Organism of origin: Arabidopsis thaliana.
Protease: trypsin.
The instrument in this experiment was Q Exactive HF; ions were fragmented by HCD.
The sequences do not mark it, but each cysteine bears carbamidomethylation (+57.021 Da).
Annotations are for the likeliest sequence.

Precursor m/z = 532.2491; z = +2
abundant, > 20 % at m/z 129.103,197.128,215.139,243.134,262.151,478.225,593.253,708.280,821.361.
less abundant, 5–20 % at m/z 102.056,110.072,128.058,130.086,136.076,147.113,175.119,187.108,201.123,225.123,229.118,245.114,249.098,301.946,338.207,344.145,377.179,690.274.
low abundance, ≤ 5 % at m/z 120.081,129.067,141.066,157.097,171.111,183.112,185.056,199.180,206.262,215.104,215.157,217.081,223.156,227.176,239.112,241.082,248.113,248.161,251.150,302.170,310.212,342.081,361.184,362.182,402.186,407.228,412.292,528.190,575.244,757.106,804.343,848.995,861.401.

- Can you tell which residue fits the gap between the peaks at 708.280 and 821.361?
  The gap is 113.081, which matches leucine or isoleucine (L/I), residue mass 113.084.

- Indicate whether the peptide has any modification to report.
  None.

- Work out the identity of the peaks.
  175.12  y1
262.15  y2
377.18  y3
478.23  y4
593.25  y5
708.28  y6
821.36  y7
243.13  b2
575.24  y5-H2O
690.27  y6-H2O
804.34  y7-NH3
225.12  b2-H2O
338.21  b3-H2O
102.06  a1
215.14  a2
199.18  internal LL-CO
201.12  internal LD-CO
217.08  internal DT
227.18  internal LL
229.12  internal LD
344.15  internal LDD

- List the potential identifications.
  #1 ELLDDTDSR (near certain, 99%)

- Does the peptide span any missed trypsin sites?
  None were missed.

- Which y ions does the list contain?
  y1, y2, y3, y4, y5, y6 and y7.